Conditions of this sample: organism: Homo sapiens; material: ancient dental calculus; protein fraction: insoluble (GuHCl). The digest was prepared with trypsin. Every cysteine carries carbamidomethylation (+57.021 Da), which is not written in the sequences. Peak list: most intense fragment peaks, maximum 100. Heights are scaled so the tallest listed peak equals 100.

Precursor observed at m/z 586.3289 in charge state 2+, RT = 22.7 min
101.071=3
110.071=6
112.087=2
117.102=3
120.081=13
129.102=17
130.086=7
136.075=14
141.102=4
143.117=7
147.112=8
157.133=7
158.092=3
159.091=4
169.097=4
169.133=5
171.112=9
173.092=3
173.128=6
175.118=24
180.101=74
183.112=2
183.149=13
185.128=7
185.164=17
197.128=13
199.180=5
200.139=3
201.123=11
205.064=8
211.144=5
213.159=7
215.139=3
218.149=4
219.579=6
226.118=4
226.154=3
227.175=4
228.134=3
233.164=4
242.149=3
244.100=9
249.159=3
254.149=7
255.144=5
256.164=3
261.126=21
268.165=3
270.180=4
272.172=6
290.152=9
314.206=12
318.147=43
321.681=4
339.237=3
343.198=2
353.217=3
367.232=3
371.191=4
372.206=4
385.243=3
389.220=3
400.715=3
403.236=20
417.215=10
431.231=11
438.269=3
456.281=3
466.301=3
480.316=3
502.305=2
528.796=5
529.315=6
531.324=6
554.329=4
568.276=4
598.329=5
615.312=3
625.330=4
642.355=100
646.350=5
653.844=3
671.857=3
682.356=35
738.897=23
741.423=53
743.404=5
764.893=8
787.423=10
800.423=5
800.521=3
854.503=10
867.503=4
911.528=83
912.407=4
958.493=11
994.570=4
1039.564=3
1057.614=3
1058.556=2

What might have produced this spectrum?
IM[+15.9949]GIVPATTPR
Est. probability: 99%
Alternatives: nothing close

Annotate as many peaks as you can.
642.355: y6
911.528: y9
741.423: y7
318.147: b3
175.118: y1
261.126: b2
403.236: a4
197.128: b2-CH4SO
431.231: b4
417.215: M[+15.9949]GIV internal
854.503: y8
290.152: a3
254.149: b3-CH4SO
272.172: y2
255.144: y2-NH3
554.329: parent-CH4SO(2+)
994.570: y10-CH4SO
371.191: PATT internal
321.681: y6(2+)
270.180: GIV internal
625.330: y6-NH3
158.092: y1-NH3
268.165: VPA internal
466.301: b5-CH4SO
367.232: b4-CH4SO
112.087: imm R-NH3
1058.556: y10

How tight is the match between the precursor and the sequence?
Calculated m/z: 586.3288; error: +0.1 ppm.